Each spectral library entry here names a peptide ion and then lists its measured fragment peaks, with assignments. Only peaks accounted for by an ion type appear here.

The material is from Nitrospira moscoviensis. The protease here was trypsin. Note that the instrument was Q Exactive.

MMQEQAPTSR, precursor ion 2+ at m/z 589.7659
84.045: 34 = imm E-H2O
101.071: 79 = imm Q
102.055: 2 = imm E
104.053: 79 = imm M
112.087: 2 = imm R-NH3
158.091: 3 = y1-NH3
171.112: 4 = int PT-CO
175.118: 24 = y1
189.085: 2 = int TS
199.107: 3 = int PT
200.103: 2 = int QA
230.113: 9 = int QE-CO
235.092: 64 = a2
240.096: 12 = int QE-H2O
245.124: 3 = y2-NH3
258.107: 22 = int QE
260.105: 18 = int MQ
262.150: 6 = y2
263.087: 21 = b2
321.169: 2 = y6-H2O^2
363.195: 6 = y3
371.137: 2 = int MQE-H2O
389.146: 7 = int MQE
391.144: 16 = b3
442.238: 6 = y4-H2O
443.222: 18 = y4-NH3
449.720: 38 = y8-H2O^2
457.205: 2 = int QEQA
460.249: 100 = y4
513.270: 3 = y5-H2O
514.258: 4 = y5-NH3
520.186: 5 = b4
531.285: 69 = y5
641.330: 5 = y6-H2O
642.317: 13 = y6-NH3
659.343: 54 = y6
770.372: 9 = y7-H2O
788.384: 71 = y7
898.427: 8 = y8-H2O
899.419: 29 = y8-NH3
916.442: 62 = y8
1047.479: 9 = y9
Reliability: 0.99